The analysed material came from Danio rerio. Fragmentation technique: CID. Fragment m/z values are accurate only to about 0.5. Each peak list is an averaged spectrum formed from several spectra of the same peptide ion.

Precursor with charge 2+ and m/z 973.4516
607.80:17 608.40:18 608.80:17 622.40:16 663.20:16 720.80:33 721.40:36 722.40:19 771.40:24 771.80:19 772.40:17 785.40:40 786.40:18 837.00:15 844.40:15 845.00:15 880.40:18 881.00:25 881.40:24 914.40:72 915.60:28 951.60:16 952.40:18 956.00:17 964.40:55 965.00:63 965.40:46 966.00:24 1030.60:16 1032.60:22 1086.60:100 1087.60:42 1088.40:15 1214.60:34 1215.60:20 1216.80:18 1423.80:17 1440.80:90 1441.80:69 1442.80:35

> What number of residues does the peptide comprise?
Residue count: 17.

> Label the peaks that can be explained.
{"y5": 622.40, "y6": 785.40, "y7": 914.40, "y9": 1086.60, "y10": 1214.60, "y10^2": 607.80, "y12": 1440.80, "y12^2": 720.80, "y13^2": 771.40, "y14^2": 845.00, "y15^2": 880.40, "b10": 1032.60, "parent-H2O^2": 964.40, "y6 iso1": 786.40, "y7 iso1": 915.60, "y9 iso1": 1087.60, "y10 iso1": 1215.60, "y12 iso1": 1441.80}

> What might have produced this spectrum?
SVAFTPEKGDEYTC(cam)SVR
Match probability: 99%

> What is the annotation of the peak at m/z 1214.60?
At m/z 1214.60 the ion is y10, which denotes the last 10 residues (KGDEYTCSVR), charge 1+.